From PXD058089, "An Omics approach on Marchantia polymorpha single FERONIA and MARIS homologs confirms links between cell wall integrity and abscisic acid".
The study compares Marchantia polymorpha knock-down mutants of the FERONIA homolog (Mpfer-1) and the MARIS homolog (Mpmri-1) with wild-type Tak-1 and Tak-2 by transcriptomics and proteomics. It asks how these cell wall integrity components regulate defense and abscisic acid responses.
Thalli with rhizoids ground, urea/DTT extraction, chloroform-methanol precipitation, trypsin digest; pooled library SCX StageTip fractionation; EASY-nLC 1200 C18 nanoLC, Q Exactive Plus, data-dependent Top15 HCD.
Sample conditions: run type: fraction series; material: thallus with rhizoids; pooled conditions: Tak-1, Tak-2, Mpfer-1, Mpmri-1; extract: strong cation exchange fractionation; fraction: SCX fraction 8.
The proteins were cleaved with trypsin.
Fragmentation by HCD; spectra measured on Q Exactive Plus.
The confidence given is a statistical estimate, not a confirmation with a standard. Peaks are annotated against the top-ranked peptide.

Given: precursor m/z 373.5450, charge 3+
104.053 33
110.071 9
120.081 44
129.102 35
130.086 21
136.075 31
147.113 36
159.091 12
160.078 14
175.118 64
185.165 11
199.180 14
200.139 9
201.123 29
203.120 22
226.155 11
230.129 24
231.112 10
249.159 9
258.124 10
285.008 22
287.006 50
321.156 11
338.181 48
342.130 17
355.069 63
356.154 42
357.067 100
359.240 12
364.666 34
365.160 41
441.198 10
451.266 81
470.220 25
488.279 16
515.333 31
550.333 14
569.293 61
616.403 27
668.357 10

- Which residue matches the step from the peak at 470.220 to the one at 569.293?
  The step is 99.073; valine (V) has residue mass 99.068 and matches it.

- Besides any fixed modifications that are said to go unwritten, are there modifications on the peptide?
  No, none to report.

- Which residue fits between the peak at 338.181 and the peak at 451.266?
  Measured gap 113.085 versus residue mass 113.084: a match to leucine or isoleucine (L/I).

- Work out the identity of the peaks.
  136.075: immonium Y
175.118: y1
226.155: b2
321.156: y2-17
338.181: y2
342.130: int. PED
441.198: int. PEDV
451.266: y3
470.220: b4
550.333: y4
569.293: b5
668.357: b6

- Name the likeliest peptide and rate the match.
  {"KPEDVVIYR": "99%"}

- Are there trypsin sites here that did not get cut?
  Count: 0.